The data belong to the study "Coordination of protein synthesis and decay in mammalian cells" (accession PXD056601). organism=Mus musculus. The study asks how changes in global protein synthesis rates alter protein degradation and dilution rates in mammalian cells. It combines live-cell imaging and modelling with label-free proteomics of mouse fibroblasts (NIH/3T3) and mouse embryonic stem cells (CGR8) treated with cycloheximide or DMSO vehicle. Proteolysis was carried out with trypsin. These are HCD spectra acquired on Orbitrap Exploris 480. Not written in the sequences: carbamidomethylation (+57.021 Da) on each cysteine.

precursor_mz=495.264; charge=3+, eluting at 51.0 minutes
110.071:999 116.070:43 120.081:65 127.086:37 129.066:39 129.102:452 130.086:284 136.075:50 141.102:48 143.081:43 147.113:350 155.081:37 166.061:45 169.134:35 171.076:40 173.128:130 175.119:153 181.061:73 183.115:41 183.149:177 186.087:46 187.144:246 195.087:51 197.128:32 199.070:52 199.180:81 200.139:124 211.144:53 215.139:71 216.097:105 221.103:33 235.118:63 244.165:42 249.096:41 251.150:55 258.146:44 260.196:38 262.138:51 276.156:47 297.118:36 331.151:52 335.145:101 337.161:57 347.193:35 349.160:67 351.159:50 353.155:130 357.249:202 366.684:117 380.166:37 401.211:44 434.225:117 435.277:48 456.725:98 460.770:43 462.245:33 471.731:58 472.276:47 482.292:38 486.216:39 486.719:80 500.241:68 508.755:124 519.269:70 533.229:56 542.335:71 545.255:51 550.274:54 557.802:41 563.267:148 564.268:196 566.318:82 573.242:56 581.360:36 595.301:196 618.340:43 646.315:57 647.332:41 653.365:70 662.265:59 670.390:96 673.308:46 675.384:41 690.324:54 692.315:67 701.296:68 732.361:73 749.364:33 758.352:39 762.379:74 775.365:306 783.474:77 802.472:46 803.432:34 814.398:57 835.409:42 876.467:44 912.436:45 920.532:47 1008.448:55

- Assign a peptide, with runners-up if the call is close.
  SQHPNHLQGQPIK 99%

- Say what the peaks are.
  imm(H) = 110.071 | y1-H2O = 129.102 | y1-NH3 = 130.086 | y1 = 147.113 | b2-NH3 = 199.070 | b2 = 216.097 | y2 = 260.196 | b3-H2O = 335.145 | internal-HPN = 349.160 | b6^2 = 351.159 | b3 = 353.155 | y3 = 357.249 | y8^2 = 460.770 | internal-PNHL = 462.245 | b8^2 = 471.731 | b9^2 = 500.241 | y5 = 542.335 | y10-NH3^2 = 557.802 | b10^2 = 564.268 | y10^2 = 566.318 | y6-NH3 = 653.365 | y6 = 670.390 | y7 = 783.474 | b7 = 814.398 | y8 = 920.532

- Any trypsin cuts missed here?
  There are none.

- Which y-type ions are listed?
  y1, y2, y3, y5, y6, y7, y8 and y10.

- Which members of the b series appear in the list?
  b2, b3, b6, b7, b8, b9 and b10.

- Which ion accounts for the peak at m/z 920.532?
  m/z 920.532: y8, the last 8 residues (HLQGQPIK), charge 1+.